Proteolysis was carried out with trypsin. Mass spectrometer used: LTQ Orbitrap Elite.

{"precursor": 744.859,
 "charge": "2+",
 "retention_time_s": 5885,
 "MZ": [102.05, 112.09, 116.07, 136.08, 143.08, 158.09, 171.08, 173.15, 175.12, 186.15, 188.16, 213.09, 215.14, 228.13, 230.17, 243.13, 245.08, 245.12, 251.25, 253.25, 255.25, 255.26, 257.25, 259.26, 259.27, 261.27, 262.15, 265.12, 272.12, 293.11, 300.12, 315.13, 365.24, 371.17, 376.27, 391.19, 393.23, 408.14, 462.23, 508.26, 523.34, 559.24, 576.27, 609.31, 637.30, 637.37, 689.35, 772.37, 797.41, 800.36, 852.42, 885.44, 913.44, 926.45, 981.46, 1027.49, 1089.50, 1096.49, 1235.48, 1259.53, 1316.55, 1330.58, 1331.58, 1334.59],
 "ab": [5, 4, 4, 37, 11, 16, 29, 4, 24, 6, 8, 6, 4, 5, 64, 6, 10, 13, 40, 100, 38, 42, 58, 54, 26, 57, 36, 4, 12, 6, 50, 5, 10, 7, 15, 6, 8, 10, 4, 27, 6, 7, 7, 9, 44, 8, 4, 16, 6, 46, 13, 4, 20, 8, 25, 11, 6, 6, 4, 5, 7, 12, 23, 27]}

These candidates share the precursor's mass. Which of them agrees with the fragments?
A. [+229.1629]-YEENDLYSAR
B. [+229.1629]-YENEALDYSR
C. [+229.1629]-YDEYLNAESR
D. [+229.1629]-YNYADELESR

C
Matching b and y ions: 3 for A, 4 for B, 15 for C and 5 for D.

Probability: 99%
Fragment matches: 102.05 Imm-E; 112.09 Imm-R-NH3; 136.08 Imm-Y; 158.09 y1-NH3; 175.12 y1; 230.17 cleaved tag; 245.12 y2-NH3; 262.15 y2; 315.13 internal NAE; 365.24 a1; 391.19 y3; 393.23 b1; 408.14 internal DEY; 462.23 y4; 508.26 b2; 559.24 y5-NH3; 576.27 y5; 609.31 a3; 637.30 b3; 689.35 y6; 772.37 a4; 800.36 b4; 852.42 y7; 913.44 b5; 981.46 y8; 1027.49 b6; 1096.49 y9